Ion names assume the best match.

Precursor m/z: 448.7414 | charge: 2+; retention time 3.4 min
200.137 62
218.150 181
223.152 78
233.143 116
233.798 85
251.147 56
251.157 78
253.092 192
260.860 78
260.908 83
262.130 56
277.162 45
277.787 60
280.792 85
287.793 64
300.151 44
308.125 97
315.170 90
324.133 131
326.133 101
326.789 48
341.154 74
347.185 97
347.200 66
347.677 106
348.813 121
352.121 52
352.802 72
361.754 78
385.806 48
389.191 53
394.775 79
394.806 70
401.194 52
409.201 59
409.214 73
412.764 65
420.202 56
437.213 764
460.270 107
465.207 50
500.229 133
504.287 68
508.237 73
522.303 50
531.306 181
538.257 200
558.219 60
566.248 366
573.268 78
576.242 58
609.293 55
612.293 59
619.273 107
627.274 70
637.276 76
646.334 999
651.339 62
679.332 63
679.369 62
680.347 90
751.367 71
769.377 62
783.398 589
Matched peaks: y6 = 646.334, b4 = 437.213, y7 = 783.398, int. HD = 253.092, y2 = 218.150, y5 = 531.306, b2-H2O = 233.143, y4 = 460.270, y3 = 347.185, a2 = 223.152, a4 = 409.214, b6 = 679.332, y2-H2O = 200.137, a6 = 651.339, b2 = 251.147, int. DAL = 300.151
Assignment: LHDALEAK [98%]
Elemental formula: C39H65N11O13 | Bond coverage: 6 of 7 | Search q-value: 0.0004 | Precursor neutral mass: 895.468 Da

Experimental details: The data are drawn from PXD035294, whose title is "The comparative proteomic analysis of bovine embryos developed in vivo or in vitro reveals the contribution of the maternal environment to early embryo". The sample originates from Bos taurus. Proteins were digested with trypsin. Analysis was carried out on timsTOF.